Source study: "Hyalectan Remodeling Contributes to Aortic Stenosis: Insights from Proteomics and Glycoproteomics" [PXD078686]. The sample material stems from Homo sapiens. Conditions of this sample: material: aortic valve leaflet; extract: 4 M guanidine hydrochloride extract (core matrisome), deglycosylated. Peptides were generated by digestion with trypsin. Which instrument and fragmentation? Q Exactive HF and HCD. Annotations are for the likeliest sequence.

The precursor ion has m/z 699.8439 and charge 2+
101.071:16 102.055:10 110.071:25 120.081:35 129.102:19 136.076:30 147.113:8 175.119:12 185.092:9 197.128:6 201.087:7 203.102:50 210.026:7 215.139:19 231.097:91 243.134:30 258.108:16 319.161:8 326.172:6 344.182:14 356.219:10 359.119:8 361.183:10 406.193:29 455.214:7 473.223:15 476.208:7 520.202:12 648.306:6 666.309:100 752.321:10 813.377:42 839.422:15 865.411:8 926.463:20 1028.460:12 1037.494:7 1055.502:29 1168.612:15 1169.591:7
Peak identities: 147.11: y1+ +K, 319.16: y3+ +GD, 406.19: y4+ +S, 666.31: y6+ +PY, 813.38: y7+ +F, 926.46: y8+ +L, 1055.50: y9+ +E, 231.10: b2+ +TE, 344.18: b3+ +I, 473.22: b4+ +E, 129.10: y1-H2O+, 1037.49: y9-H2O+, 326.17: b3-H2O+, 455.21: b4-H2O+, 203.10: a2+, 215.14: internal EI-CO, 243.13: internal EI, 356.22: internal IEL, 520.20: internal PYSGD, 102.06: E immonium, 120.08: F immonium, 136.08: Y immonium
Best candidate: TEIELFPYSGDK (0.99)
PTMs: none | Molecular formula: C64H95N13O22 | Calculated monoisotopic mass: 1397.6715 Da | Mass error: +1.3 ppm | Share of listed intensity explained: 75% | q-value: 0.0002 | Protein match: Versican core protein (VCAN, P13611) | Protein positions: 651-662 | Taxon: Homo sapiens